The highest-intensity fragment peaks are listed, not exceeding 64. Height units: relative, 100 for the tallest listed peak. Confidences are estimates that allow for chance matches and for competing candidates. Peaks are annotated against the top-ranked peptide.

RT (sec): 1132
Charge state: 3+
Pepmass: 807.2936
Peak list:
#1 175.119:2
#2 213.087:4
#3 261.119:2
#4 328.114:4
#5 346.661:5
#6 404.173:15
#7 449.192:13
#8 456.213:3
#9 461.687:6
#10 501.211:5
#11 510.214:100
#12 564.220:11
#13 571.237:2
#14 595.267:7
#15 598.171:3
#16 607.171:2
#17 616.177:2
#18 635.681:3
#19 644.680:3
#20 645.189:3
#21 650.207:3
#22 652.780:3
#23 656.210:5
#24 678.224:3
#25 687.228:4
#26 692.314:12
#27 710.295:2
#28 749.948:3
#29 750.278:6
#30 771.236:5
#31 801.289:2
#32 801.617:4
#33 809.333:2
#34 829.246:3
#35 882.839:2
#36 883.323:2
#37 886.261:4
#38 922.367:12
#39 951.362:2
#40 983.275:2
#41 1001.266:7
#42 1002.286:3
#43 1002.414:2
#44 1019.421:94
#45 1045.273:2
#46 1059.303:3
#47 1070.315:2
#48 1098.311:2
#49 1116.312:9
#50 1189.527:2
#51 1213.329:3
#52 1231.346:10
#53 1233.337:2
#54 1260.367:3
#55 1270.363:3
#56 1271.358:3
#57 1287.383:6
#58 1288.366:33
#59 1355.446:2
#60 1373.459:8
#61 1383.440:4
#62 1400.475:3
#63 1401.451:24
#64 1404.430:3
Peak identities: 175.119 = y1 +R | 449.192 = y3 +NC[Carbamidomethyl] | 564.220 = y4 +D | 692.314 = y5 +K | 346.661 = y5²⁺ | 404.173 = y6²⁺ +D | 922.367 = y7 +D | 461.687 = y7²⁺ | 1019.421 = y8 +P | 510.214 = y8²⁺ | 1189.527 = y10 +GI | 595.267 = y10²⁺ | 652.780 = y11²⁺ +D | 710.295 = y12²⁺ +N[Deamidated] | 882.839 = y15²⁺ +DDD | 951.362 = y16²⁺ +H | 749.948 = y19³⁺ +AC[Carbamidomethyl]D | 656.210 = b6 | 771.236 = b7 +D | 886.261 = b8 +D | 1116.312 = b10 +DN[Deamidated] | 1231.346 = b11 +D | 616.177 = b11²⁺ | 1288.366 = b12 +G | 1401.451 = b13 +I | 501.211 = y8-H2O²⁺ | 983.275 = b9-H2O | 1098.311 = b10-H2O | 1213.329 = b11-H2O | 607.171 = b11-H2O²⁺ | 1270.363 = b12-H2O | 635.681 = b12-H2O²⁺ | 1383.440 = b13-H2O | 1260.367 = a12 | 1373.459 = a13 | 801.289 = prec-H2O³⁺ | 801.617 = prec-NH3³⁺ | 213.087 = int. PD | 328.114 = int. PDD | 571.237 = int. PDDKD | 750.278 = y19³⁺+i | 1271.358 = b12-H2O+i
Shortlist:
#1 GDAC[Carbamidomethyl]DHDDDN[Deamidated]DGIPDDKDNC[Carbamidomethyl]R (prob. 0.99)
Precursor error: +1.2 ppm
Cleavages seen: 16 of 20
Protein: Thrombospondin-1 (THBS1, P07996)
Residues: 891-911
Species: Homo sapiens
Observed mass: 2418.859 Da
Stretches of unproven order: G1-D2, A3-D5, N19-C20

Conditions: Origin (species): Homo sapiens. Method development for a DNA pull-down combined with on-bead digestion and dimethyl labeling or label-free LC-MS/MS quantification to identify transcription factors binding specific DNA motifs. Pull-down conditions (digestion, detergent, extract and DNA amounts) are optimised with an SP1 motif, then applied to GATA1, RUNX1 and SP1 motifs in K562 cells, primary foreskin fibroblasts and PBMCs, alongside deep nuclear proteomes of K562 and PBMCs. Recorded for this sample: material: peripheral blood mononuclear cell nuclear extract; treatment: none (nuclear proteome); extract: nuclear extract, FASP digest; method: label-free, SAX fractionation; fraction: SAX pH 3. Enzymatic digestion was performed using trypsin. Tandem mass spectra were obtained by HCD.